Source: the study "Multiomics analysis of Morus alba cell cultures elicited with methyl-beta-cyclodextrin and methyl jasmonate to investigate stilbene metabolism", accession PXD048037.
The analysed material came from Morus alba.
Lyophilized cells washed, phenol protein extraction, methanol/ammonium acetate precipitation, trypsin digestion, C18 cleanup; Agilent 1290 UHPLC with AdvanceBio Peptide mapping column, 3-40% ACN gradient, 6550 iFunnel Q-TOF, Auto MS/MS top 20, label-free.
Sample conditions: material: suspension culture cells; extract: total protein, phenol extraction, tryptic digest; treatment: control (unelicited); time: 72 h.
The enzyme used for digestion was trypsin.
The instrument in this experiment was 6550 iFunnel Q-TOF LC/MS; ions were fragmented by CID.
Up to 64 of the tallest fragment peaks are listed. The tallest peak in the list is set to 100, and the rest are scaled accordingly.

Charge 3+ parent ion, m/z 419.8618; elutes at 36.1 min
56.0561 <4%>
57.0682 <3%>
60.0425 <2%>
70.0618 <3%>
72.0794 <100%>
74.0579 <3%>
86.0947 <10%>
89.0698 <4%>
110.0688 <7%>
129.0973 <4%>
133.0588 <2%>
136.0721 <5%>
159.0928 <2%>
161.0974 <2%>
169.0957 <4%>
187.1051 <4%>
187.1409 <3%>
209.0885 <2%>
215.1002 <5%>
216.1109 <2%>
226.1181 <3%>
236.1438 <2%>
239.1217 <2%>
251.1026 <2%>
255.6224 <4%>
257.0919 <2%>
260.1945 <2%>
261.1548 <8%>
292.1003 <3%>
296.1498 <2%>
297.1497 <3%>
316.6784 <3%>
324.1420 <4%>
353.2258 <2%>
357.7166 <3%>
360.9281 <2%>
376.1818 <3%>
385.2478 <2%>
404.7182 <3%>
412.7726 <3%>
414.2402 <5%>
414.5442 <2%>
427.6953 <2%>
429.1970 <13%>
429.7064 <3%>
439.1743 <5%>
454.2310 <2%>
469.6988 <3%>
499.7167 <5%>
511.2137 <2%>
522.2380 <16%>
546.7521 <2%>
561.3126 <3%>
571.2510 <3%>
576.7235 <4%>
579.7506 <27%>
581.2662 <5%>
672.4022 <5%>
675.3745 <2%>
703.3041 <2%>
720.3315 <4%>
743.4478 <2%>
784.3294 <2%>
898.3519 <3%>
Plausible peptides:
1) VDWHAC(cam)LDNK 99%
Elemental formula: C54H80N16O17S; Theoretical neutral mass: 1256.5608 Da; Error: +2.2 ppm; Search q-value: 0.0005; Neutral mass: 1256.564 Da; Residues whose order the peaks leave open: A5-L7, N9-K10
Interpreted peaks:
56.0561 <4%> unknown
57.0682 <3%> unknown
60.0425 <2%> unknown
70.0618 <3%> unknown
72.0794 <100%> imm V
74.0579 <3%> unknown
86.0947 <10%> imm L/I
89.0698 <4%> unknown
110.0688 <7%> imm H
129.0973 <4%> unknown
133.0588 <2%> unknown
136.0721 <5%> unknown
159.0928 <2%> imm W
161.0974 <2%> unknown
169.0957 <4%> unknown
187.1051 <4%> a2+
187.1409 <3%> unknown
209.0885 <2%> unknown
215.1002 <5%> b2+
216.1109 <2%> unknown
226.1181 <3%> unknown
236.1438 <2%> unknown
239.1217 <2%> unknown
251.1026 <2%> unknown
255.6224 <4%> unknown
257.0919 <2%> unknown
260.1945 <2%> unknown
261.1548 <8%> y2+
292.1003 <3%> unknown
296.1498 <2%> int WH-CO
297.1497 <3%> unknown
316.6784 <3%> unknown
324.1420 <4%> int WH
353.2258 <2%> unknown
357.7166 <3%> unknown
360.9281 <2%> unknown
376.1818 <3%> y3+
385.2478 <2%> unknown
404.7182 <3%> unknown
412.7726 <3%> unknown
414.2402 <5%> unknown
414.5442 <2%> unknown
427.6953 <2%> unknown
429.1970 <13%> y7++
429.7064 <3%> unknown
439.1743 <5%> unknown
454.2310 <2%> unknown
469.6988 <3%> unknown
499.7167 <5%> unknown
511.2137 <2%> unknown
522.2380 <16%> y8++
546.7521 <2%> unknown
561.3126 <3%> unknown
571.2510 <3%> unknown
576.7235 <4%> unknown
579.7506 <27%> y9++
581.2662 <5%> unknown
672.4022 <5%> unknown
675.3745 <2%> unknown
703.3041 <2%> y6-NH3+
720.3315 <4%> y6+
743.4478 <2%> unknown
784.3294 <2%> unknown
898.3519 <3%> unknown